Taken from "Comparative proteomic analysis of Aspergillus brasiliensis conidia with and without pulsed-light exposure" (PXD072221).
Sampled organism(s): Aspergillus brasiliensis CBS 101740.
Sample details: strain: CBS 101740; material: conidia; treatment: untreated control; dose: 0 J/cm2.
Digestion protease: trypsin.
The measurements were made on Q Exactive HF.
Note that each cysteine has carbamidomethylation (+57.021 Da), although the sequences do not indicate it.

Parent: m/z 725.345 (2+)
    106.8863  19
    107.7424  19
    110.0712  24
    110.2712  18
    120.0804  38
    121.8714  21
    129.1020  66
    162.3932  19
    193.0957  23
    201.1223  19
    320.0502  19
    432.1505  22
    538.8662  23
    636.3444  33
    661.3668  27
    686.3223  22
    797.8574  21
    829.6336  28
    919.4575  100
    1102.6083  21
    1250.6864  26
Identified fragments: y6 636.34, y9 919.46, b4 432.15, immonium F 120.08
Ranked matches:
1. GMQDVPADVAFGSR [0.60]
Neutral mass: 1448.675 Da